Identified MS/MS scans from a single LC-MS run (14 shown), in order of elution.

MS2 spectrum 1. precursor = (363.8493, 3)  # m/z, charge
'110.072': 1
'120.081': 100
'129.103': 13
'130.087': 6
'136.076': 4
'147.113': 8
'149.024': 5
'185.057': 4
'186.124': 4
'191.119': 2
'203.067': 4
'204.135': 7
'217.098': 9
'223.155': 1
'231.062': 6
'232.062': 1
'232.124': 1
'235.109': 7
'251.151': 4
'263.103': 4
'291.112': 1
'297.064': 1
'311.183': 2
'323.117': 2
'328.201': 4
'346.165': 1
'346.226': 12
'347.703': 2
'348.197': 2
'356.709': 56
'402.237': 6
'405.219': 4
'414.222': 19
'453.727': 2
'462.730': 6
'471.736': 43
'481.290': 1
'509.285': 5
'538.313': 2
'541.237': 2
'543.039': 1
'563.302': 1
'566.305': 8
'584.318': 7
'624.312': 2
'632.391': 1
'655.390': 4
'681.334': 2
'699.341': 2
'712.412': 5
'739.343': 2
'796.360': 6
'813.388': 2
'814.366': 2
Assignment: FDDGPRPTGK
Estimated confidence: 0.99
Explained intensity: 77%
Bonds covered: 7 of 9
From protein: Methionine-R-sulfoxide reductase B3 (MSRB3, Q8IXL7)
Protein positions: 146-155
Neutral mass: 1088.526 Da
Peak identities: 147.113 = y1, 204.135 = y2, 402.237 = y4, 655.390 = y6, 328.201 = y6++, 712.412 = y7, 356.709 = y7++, 414.222 = y8++, 471.736 = y9++, 263.103 = b2, 129.103 = y1-H2O, 130.087 = y1-NH3, 186.124 = y2-H2O, 347.703 = y7-H2O++, 348.197 = y7-NH3++, 405.219 = y8-H2O++, 462.730 = y9-H2O++, 235.109 = a2, 203.067 = DD-CO internal, 231.062 = DD internal, 311.183 = GPR internal, 509.285 = PRPTG internal, 120.081 = immonium F

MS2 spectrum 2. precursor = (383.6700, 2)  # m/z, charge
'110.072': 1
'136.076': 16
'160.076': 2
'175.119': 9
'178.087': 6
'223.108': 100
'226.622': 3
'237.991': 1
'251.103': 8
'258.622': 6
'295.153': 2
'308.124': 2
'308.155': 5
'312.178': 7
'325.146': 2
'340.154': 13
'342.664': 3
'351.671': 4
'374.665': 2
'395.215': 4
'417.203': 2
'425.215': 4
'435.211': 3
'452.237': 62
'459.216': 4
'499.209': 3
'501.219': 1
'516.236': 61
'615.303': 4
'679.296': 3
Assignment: SYGM[+15.9949]HR
Estimated confidence: 0.99
Explained intensity: 93%
Bonds covered: 5 of 5
From protein: Methionine-R-sulfoxide reductase B3 (MSRB3, Q8IXL7)
Protein positions: 125-130
Neutral mass: 765.325 Da
Peak identities: 175.119 = y1, 312.178 = y2, 459.216 = y3, 516.236 = y4, 258.622 = y4++, 679.296 = y5, 340.154 = y5++, 251.103 = b2, 308.124 = b3, 295.153 = y2-NH3, 395.215 = y3-CH4SO, 452.237 = y4-CH4SO, 499.209 = y4-NH3, 226.622 = y4-CH4SO++, 615.303 = y5-CH4SO, 308.155 = y5-CH4SO++, 223.108 = a2, 351.671 = precursor-CH4SO++, 374.665 = precursor-H2O++, 110.072 = immonium H, 136.076 = immonium Y

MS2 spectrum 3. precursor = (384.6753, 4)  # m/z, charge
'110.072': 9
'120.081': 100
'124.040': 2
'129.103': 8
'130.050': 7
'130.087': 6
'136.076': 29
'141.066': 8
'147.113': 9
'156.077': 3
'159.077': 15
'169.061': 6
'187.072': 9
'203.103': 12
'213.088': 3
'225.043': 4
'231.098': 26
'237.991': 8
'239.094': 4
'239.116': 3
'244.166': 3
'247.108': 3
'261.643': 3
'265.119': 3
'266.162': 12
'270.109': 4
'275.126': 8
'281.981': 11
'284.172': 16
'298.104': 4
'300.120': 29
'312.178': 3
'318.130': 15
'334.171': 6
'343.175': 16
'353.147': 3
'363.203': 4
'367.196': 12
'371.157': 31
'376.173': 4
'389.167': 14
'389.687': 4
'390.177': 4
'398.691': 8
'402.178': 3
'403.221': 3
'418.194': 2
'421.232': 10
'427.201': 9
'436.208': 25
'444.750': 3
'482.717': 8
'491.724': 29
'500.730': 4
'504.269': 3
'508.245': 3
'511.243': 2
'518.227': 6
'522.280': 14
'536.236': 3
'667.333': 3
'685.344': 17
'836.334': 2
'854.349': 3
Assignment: TESAFEGEYTHHK
Estimated confidence: 0.99
Explained intensity: 84%
Bonds covered: 10 of 12
From protein: Methionine-R-sulfoxide reductase B3 (MSRB3, Q8IXL7)
Protein positions: 67-79
Neutral mass: 1534.672 Da
Peak identities: 147.113 = y1, 284.172 = y2, 421.232 = y3, 522.280 = y4, 261.643 = y4++, 685.344 = y5, 343.175 = y5++, 436.208 = y7++, 500.730 = y8++, 231.098 = b2, 318.130 = b3, 389.167 = b4, 536.236 = b5, 129.103 = y1-H2O, 130.087 = y1-NH3, 266.162 = y2-H2O, 403.221 = y3-H2O, 504.269 = y4-H2O, 667.333 = y5-H2O, 334.171 = y5-H2O++, 398.691 = y6-H2O++, 427.201 = y7-H2O++, 491.724 = y8-H2O++, 213.088 = b2-H2O, 300.120 = b3-H2O, 371.157 = b4-H2O, 518.227 = b5-H2O, 203.103 = a2, 508.245 = a5, 141.066 = SA-H2O internal, 159.077 = SA internal, 169.061 = EG-H2O internal, 187.072 = EG internal, 239.116 = TH internal, 247.108 = YT-H2O internal, 265.119 = YT internal, 275.126 = HH internal, 376.173 = THH internal, 402.178 = YTH internal, 110.072 = immonium H, 120.081 = immonium F, 136.076 = immonium Y

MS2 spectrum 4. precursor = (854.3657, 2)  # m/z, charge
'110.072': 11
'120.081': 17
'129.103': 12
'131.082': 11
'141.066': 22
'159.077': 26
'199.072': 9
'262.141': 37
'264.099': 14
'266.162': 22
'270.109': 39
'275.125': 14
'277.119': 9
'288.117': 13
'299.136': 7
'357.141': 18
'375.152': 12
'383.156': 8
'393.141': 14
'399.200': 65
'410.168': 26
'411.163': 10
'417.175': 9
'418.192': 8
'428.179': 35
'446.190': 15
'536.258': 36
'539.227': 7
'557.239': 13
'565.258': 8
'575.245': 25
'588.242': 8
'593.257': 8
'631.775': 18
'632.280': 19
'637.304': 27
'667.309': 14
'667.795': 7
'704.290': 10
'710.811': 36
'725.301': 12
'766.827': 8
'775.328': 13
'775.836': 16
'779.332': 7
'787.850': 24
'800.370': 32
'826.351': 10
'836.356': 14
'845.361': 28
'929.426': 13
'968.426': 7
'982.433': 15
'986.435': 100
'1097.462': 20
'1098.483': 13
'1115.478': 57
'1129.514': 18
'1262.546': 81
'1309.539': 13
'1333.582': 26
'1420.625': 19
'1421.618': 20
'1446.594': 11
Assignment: GTESAFEGEYTHHKD
Estimated confidence: 0.99
Explained intensity: 79%
Bonds covered: 12 of 14
From protein: Methionine-R-sulfoxide reductase B3 (MSRB3, Q8IXL7)
Protein positions: 66-80
Neutral mass: 1706.717 Da
Peak identities: 262.141 = y2, 399.200 = y3, 536.258 = y4, 637.304 = y5, 800.370 = y6, 986.435 = y8, 1115.478 = y9, 1262.546 = y10, 631.775 = y10++, 1333.582 = y11, 1420.625 = y12, 710.811 = y12++, 775.328 = y13++, 159.077 = b2, 288.117 = b3, 375.152 = b4, 446.190 = b5, 593.257 = b6, 1309.539 = b12, 1446.594 = b13, 787.850 = b14++, 968.426 = y8-H2O, 1097.462 = y9-H2O, 766.827 = y13-NH3++, 141.066 = b2-H2O, 270.109 = b3-H2O, 357.141 = b4-H2O, 428.179 = b5-H2O, 575.245 = b6-H2O, 704.290 = b7-H2O, 131.082 = a2, 418.192 = a5, 845.361 = precursor-H2O++, 266.162 = HK internal, 275.125 = HH internal, 277.119 = FE internal, 110.072 = immonium H, 120.081 = immonium F, 632.280 = y10++ 13C, 775.836 = y13++ 13C, 1421.618 = y12 13C

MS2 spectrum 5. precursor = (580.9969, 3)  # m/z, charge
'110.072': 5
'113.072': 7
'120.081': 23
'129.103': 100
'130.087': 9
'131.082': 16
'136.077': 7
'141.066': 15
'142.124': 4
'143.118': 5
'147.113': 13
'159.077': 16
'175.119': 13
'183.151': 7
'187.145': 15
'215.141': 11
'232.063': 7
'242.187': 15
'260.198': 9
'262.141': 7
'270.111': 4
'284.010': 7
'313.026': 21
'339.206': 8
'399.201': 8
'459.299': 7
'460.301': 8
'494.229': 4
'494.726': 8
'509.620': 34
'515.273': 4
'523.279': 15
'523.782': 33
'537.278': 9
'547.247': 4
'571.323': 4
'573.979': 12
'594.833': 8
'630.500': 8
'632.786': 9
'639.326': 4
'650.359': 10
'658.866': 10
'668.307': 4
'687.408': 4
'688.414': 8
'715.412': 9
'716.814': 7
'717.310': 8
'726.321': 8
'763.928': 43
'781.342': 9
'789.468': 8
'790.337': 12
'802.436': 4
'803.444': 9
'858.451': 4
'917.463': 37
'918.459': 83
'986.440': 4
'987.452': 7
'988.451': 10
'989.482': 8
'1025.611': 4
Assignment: VINQKLKDDEVAQLK
Estimated confidence: 0.90
Explained intensity: 26%
Bonds covered: 7 of 14
From protein: L-lactate dehydrogenase B chain (LDHB, P07195)
Protein positions: 304-318
Neutral mass: 1739.969 Da
Peak identities: 147.113 = y1, 260.198 = y2, 459.299 = y4, 687.408 = y6, 802.436 = y7, 917.463 = y8, 523.279 = y9++, 129.103 = y1-H2O, 130.087 = y1-NH3, 242.187 = y2-H2O

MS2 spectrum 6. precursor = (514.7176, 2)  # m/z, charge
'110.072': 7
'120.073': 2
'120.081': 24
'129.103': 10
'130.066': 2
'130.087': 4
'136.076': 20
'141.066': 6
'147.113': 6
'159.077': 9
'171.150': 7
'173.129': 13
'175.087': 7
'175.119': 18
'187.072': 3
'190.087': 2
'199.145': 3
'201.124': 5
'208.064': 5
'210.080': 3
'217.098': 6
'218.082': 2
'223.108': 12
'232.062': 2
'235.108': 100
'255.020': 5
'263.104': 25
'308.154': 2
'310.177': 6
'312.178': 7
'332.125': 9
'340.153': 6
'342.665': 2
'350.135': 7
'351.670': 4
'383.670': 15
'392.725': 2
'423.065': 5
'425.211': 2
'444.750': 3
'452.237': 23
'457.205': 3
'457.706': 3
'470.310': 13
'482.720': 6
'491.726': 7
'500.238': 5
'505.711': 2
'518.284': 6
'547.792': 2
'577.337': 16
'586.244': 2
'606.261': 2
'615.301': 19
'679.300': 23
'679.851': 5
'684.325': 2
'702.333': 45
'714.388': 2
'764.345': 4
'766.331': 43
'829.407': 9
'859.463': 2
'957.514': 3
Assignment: DFSYGM[+15.9949]HR
Estimated confidence: 0.98
Explained intensity: 66%
Bonds covered: 5 of 7
From protein: Methionine-R-sulfoxide reductase B3 (MSRB3, Q8IXL7)
Protein positions: 123-130
Neutral mass: 1027.421 Da
Peak identities: 175.119 = y1, 312.178 = y2, 679.300 = y5, 340.153 = y5++, 766.331 = y6, 383.670 = y6++, 457.205 = y7++, 263.104 = b2, 350.135 = b3, 452.237 = y4-CH4SO, 615.301 = y5-CH4SO, 308.154 = y5-CH4SO++, 702.333 = y6-CH4SO, 351.670 = y6-CH4SO++, 332.125 = b3-H2O, 235.108 = a2, 482.720 = precursor-CH4SO++, 505.711 = precursor-H2O++, 110.072 = immonium H, 120.081 = immonium F, 136.076 = immonium Y, 457.706 = y7++ 13C

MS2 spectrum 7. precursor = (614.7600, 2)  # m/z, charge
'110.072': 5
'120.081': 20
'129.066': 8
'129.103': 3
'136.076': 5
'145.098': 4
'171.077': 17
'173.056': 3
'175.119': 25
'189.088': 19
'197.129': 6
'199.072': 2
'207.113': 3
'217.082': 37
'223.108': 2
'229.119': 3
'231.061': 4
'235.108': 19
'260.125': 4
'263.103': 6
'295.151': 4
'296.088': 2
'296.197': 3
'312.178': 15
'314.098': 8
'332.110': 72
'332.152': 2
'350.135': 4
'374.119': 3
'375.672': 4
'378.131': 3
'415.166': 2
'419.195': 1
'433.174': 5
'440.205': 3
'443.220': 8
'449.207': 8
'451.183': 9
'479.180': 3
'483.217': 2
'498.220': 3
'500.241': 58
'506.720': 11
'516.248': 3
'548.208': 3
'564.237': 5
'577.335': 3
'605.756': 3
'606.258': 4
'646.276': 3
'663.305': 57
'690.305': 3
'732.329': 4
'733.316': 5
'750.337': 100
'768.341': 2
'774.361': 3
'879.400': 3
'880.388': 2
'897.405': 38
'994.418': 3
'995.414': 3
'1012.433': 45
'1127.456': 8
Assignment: TDDFSYGMHR
Estimated confidence: 0.99
Explained intensity: 87%
Bonds covered: 9 of 9
From protein: Methionine-R-sulfoxide reductase B3 (MSRB3, Q8IXL7)
Protein positions: 121-130
Neutral mass: 1227.505 Da
Peak identities: 175.119 = y1, 312.178 = y2, 443.220 = y3, 500.241 = y4, 663.305 = y5, 750.337 = y6, 375.672 = y6++, 897.405 = y7, 449.207 = y7++, 1012.433 = y8, 506.720 = y8++, 1127.456 = y9, 564.237 = y9++, 217.082 = b2, 332.110 = b3, 479.180 = b4, 295.151 = y2-NH3, 483.217 = y4-NH3, 646.276 = y5-NH3, 732.329 = y6-H2O, 733.316 = y6-NH3, 879.400 = y7-H2O, 440.205 = y7-H2O++, 994.418 = y8-H2O, 995.414 = y8-NH3, 199.072 = b2-H2O, 314.098 = b3-H2O, 189.088 = a2, 451.183 = a4, 605.756 = precursor-H2O++, 207.113 = FS-CO internal, 231.061 = DD internal, 235.108 = FS internal, 263.103 = DF internal, 350.135 = DFS internal, 378.131 = DDF internal, 110.072 = immonium H, 120.081 = immonium F, 136.076 = immonium Y, 606.258 = precursor-H2O++ 13C

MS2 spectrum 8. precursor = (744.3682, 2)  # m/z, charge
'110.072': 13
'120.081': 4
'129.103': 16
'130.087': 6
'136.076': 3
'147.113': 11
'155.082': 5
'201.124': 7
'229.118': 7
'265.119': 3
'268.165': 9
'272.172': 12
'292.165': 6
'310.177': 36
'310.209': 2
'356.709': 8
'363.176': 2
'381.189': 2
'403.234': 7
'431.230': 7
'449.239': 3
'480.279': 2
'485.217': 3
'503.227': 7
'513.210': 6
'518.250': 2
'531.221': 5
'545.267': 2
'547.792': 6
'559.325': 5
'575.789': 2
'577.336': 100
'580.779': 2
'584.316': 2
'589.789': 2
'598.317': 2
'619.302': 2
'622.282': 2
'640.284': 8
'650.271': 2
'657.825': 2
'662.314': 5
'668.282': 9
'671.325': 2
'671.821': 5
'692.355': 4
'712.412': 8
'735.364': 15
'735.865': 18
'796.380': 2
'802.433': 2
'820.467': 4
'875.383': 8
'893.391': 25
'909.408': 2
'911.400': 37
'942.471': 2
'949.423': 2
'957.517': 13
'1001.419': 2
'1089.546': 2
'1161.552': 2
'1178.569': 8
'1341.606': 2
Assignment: EYTHHKDPGIYK
Estimated confidence: 0.99
Explained intensity: 80%
Bonds covered: 9 of 11
From protein: Methionine-R-sulfoxide reductase B3 (MSRB3, Q8IXL7)
Protein positions: 74-85
Neutral mass: 1486.722 Da
Peak identities: 147.113 = y1, 310.177 = y2, 480.279 = y4, 577.336 = y5, 692.355 = y6, 820.467 = y7, 957.517 = y8, 547.792 = y9++, 598.317 = y10++, 531.221 = b4, 668.282 = b5, 796.380 = b6, 911.400 = b7, 1178.569 = b10, 589.789 = b10++, 1341.606 = b11, 671.325 = b11++, 129.103 = y1-H2O, 130.087 = y1-NH3, 292.165 = y2-H2O, 802.433 = y7-H2O, 513.210 = b4-H2O, 650.271 = b5-H2O, 893.391 = b7-H2O, 1161.552 = b10-NH3, 580.779 = b10-H2O++, 662.314 = b11-H2O++, 265.119 = a2, 503.227 = a4, 640.284 = a5, 735.364 = precursor-H2O++, 735.865 = precursor-NH3++, 155.082 = PG internal, 268.165 = PGI internal, 381.189 = HKD internal, 431.230 = PGIY internal, 518.250 = HHKD internal, 110.072 = immonium H, 136.076 = immonium Y

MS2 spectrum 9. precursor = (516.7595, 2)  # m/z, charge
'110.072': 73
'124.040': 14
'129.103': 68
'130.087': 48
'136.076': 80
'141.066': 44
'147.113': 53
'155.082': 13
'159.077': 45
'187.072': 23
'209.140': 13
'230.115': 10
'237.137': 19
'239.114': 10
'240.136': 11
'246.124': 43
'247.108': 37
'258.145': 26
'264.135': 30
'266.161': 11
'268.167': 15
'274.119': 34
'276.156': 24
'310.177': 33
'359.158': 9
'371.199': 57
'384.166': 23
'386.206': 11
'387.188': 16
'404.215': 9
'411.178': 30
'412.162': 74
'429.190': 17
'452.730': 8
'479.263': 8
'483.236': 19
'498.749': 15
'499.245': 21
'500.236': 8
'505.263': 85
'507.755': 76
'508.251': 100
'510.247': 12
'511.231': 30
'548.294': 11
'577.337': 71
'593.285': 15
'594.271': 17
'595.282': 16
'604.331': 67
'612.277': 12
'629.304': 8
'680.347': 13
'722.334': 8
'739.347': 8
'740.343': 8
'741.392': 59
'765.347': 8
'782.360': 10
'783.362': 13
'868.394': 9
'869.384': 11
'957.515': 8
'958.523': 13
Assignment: QYHVTQEK
Estimated confidence: 0.99
Explained intensity: 67%
Bonds covered: 7 of 7
From protein: Methionine-R-sulfoxide reductase B3 (MSRB3, Q8IXL7)
Protein positions: 58-65
Neutral mass: 1031.504 Da
Peak identities: 147.113 = y1, 276.156 = y2, 404.215 = y3, 505.263 = y4, 604.331 = y5, 741.392 = y6, 371.199 = y6++, 452.730 = y7++, 429.190 = b3, 629.304 = b5, 129.103 = y1-H2O, 130.087 = y1-NH3, 258.145 = y2-H2O, 386.206 = y3-H2O, 387.188 = y3-NH3, 274.119 = b2-H2O, 411.178 = b3-H2O, 412.162 = b3-NH3, 510.247 = b4-H2O, 511.231 = b4-NH3, 612.277 = b5-NH3, 739.347 = b6-H2O, 740.343 = b6-NH3, 868.394 = b7-H2O, 869.384 = b7-NH3, 264.135 = a2, 507.755 = precursor-H2O++, 508.251 = precursor-NH3++, 209.140 = HV-CO internal, 230.115 = TQ internal, 237.137 = HV internal, 359.158 = TQE internal, 110.072 = immonium H, 136.076 = immonium Y

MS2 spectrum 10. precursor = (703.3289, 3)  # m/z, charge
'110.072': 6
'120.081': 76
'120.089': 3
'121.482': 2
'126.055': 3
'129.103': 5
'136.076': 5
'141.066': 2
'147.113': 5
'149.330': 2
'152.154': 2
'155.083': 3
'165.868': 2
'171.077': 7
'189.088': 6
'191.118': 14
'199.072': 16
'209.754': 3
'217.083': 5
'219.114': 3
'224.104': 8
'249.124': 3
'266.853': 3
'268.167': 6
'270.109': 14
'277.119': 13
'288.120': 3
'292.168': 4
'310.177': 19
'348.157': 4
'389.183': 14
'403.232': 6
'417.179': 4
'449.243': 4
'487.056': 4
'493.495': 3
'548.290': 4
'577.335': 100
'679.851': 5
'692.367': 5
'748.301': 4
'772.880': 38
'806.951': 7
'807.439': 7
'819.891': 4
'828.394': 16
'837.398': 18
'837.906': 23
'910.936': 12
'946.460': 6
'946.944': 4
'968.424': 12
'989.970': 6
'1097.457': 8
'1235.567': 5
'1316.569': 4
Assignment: ESAFEGEYTHHKDPGIYK
Estimated confidence: 0.99
Explained intensity: 78%
Bonds covered: 10 of 17
From protein: Methionine-R-sulfoxide reductase B3 (MSRB3, Q8IXL7)
Protein positions: 68-85
Neutral mass: 2106.965 Da
Peak identities: 147.113 = y1, 310.177 = y2, 577.335 = y5, 692.367 = y6, 679.851 = y11++, 772.880 = y13++, 837.398 = y14++, 910.936 = y15++, 946.460 = y16++, 989.970 = y17++, 217.083 = b2, 288.120 = b3, 129.103 = y1-H2O, 292.168 = y2-H2O, 828.394 = y14-H2O++, 199.072 = b2-H2O, 270.109 = b3-H2O, 417.179 = b4-H2O, 189.088 = a2, 155.083 = PG internal, 191.118 = AF-CO internal, 219.114 = AF internal, 249.124 = FE-CO internal, 268.167 = PGI internal, 277.119 = FE internal, 348.157 = AFE internal, 110.072 = immonium H, 120.081 = immonium F, 136.076 = immonium Y, 837.906 = y14++ 13C

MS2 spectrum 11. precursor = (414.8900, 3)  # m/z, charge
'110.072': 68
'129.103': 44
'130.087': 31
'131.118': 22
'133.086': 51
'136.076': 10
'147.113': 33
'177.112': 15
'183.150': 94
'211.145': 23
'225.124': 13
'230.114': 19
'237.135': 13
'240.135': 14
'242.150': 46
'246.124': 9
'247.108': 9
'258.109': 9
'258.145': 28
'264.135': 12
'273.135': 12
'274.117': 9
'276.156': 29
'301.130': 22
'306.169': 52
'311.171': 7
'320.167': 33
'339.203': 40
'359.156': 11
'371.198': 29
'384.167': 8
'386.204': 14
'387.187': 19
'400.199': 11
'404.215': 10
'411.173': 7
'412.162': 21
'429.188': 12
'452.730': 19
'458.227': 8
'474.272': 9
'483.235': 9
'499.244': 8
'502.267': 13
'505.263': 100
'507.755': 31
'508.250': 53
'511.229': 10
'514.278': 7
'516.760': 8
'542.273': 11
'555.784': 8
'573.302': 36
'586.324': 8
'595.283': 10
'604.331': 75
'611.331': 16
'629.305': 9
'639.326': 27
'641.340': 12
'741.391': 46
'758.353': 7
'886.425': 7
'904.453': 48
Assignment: PLQYHVTQEK
Estimated confidence: 0.99
Explained intensity: 78%
Bonds covered: 9 of 9
From protein: Methionine-R-sulfoxide reductase B3 (MSRB3, Q8IXL7)
Protein positions: 56-65
Neutral mass: 1241.648 Da
Peak identities: 147.113 = y1, 276.156 = y2, 404.215 = y3, 505.263 = y4, 604.331 = y5, 741.391 = y6, 371.198 = y6++, 904.453 = y7, 452.730 = y7++, 516.760 = y8++, 573.302 = y9++, 211.145 = b2, 339.203 = b3, 502.267 = b4, 639.326 = b5, 320.167 = b5++, 129.103 = y1-H2O, 130.087 = y1-NH3, 258.145 = y2-H2O, 386.204 = y3-H2O, 387.187 = y3-NH3, 586.324 = y5-H2O, 507.755 = y8-H2O++, 508.250 = y8-NH3++, 183.150 = a2, 474.272 = a4, 611.331 = a5, 230.114 = TQ internal, 237.135 = HV internal, 242.150 = LQ internal, 258.109 = QE internal, 273.135 = YH-CO internal, 301.130 = YH internal, 359.156 = TQE internal, 400.199 = YHV internal, 429.188 = QYH internal, 458.227 = VTQE internal, 542.273 = LQYH internal, 110.072 = immonium H, 136.076 = immonium Y

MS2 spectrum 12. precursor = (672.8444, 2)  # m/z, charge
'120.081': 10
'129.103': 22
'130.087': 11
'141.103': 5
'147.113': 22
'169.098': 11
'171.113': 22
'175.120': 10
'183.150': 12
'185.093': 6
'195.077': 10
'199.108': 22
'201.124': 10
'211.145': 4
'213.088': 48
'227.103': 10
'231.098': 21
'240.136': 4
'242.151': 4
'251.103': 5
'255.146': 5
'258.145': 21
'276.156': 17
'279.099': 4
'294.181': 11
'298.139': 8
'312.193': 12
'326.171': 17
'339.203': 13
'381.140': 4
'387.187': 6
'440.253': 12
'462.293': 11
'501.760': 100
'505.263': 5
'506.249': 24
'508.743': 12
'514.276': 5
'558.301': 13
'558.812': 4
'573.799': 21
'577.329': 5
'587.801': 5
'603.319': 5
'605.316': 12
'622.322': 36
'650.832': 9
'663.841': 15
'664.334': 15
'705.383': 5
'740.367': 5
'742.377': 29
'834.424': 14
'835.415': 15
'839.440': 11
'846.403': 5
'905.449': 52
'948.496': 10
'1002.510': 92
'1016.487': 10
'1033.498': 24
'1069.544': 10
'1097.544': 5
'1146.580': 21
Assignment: TPLQYHVTQ[+0.9840]EK
Estimated confidence: 0.99
Explained intensity: 59%
Bonds covered: 9 of 10
From protein: Methionine-R-sulfoxide reductase B3 (MSRB3, Q8IXL7)
Protein positions: 55-65
Neutral mass: 1343.674 Da
Peak identities: 147.113 = y1, 276.156 = y2, 506.249 = y4, 605.316 = y5, 742.377 = y6, 905.449 = y7, 1033.498 = y8, 1146.580 = y9, 573.799 = y9++, 622.322 = y10++, 199.108 = b2, 312.193 = b3, 440.253 = b4, 603.319 = b5, 740.367 = b6, 839.440 = b7, 1069.544 = b9, 129.103 = y1-H2O, 130.087 = y1-NH3, 258.145 = y2-H2O, 387.187 = y3-H2O, 1016.487 = y8-NH3, 508.743 = y8-NH3++, 294.181 = b3-H2O, 171.113 = a2, 663.841 = precursor-H2O++, 664.334 = precursor-NH3++, 183.150 = PL-CO internal, 201.124 = VT internal, 211.145 = PL internal, 213.088 = TQ[+0.9840]-H2O internal, 231.098 = TQ[+0.9840] internal, 242.151 = LQ internal, 339.203 = PLQ internal

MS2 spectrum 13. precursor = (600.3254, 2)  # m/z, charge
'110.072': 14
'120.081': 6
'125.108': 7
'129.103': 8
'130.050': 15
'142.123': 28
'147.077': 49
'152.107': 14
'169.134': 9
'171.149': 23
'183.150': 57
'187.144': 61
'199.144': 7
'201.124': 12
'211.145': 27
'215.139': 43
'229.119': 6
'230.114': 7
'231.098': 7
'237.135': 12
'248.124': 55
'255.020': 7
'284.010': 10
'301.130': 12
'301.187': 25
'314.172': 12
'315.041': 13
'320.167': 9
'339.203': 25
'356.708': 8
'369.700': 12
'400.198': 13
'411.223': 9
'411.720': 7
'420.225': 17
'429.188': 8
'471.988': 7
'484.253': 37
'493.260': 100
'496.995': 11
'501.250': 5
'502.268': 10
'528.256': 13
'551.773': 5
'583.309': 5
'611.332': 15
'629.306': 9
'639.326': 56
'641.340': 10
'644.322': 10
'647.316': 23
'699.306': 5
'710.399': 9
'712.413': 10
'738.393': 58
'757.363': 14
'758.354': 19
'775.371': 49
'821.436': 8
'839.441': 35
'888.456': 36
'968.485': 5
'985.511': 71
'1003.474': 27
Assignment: LTPLQYHVTQ
Estimated confidence: 0.99
Explained intensity: 70%
Bonds covered: 7 of 9
From protein: Methionine-R-sulfoxide reductase B3 (MSRB3, Q8IXL7)
Protein positions: 54-63
Neutral mass: 1198.636 Da
Peak identities: 147.077 = y1, 248.124 = y2, 484.253 = y4, 647.316 = y5, 775.371 = y6, 888.456 = y7, 985.511 = y8, 493.260 = y8++, 215.139 = b2, 130.050 = y1-NH3, 230.114 = y2-H2O, 231.098 = y2-NH3, 629.306 = y5-H2O, 757.363 = y6-H2O, 758.354 = y6-NH3, 968.485 = y8-NH3, 187.144 = a2, 183.150 = PL-CO internal, 201.124 = VT internal, 211.145 = PL internal, 237.135 = HV internal, 301.130 = YH internal, 339.203 = PLQ internal, 400.198 = YHV internal, 429.188 = QYH internal, 501.250 = YHVT internal, 502.268 = PLQY internal, 528.256 = QYHV internal, 639.326 = PLQYH internal, 738.393 = PLQYHV internal, 110.072 = immonium H

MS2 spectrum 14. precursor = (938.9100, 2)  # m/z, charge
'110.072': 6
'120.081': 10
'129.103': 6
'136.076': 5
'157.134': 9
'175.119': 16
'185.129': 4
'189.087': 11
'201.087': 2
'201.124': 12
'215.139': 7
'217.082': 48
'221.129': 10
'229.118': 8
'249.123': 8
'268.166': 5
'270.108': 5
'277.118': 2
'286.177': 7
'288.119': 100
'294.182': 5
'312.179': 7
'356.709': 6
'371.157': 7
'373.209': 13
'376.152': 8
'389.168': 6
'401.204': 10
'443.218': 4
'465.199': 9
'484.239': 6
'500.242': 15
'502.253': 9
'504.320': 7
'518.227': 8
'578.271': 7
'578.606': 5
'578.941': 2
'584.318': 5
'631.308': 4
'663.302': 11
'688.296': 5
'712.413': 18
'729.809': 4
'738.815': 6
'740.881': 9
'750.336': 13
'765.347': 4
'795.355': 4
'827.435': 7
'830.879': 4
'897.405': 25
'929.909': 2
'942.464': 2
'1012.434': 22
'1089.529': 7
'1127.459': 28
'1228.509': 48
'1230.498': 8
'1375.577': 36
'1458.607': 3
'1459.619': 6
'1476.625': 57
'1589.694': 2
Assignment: SEAITFTDDFSYGMHR
Estimated confidence: 0.99
Explained intensity: 79%
Bonds covered: 14 of 15
From protein: Methionine-R-sulfoxide reductase B3 (MSRB3, Q8IXL7)
Protein positions: 115-130
Neutral mass: 1875.805 Da
Peak identities: 175.119 = y1, 312.179 = y2, 443.218 = y3, 500.242 = y4, 663.302 = y5, 750.336 = y6, 897.405 = y7, 1012.434 = y8, 1127.459 = y9, 1228.509 = y10, 1375.577 = y11, 688.296 = y11++, 1476.625 = y12, 738.815 = y12++, 795.355 = y13++, 830.879 = y14++, 217.082 = b2, 288.119 = b3, 401.204 = b4, 502.253 = b5, 1458.607 = y12-H2O, 729.809 = y12-H2O++, 270.108 = b3-H2O, 484.239 = b5-H2O, 631.308 = b6-H2O, 189.087 = a2, 373.209 = a4, 929.909 = precursor-H2O++, 157.134 = AI-CO internal, 185.129 = AI internal, 201.087 = EA internal, 215.139 = IT internal, 221.129 = TF-CO internal, 249.123 = TF internal, 268.166 = AIT-H2O internal, 286.177 = AIT internal, 465.199 = TFTD internal, 110.072 = immonium H, 120.081 = immonium F, 136.076 = immonium Y

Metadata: Taxonomy: Homo sapiens. Fragmented by HCD.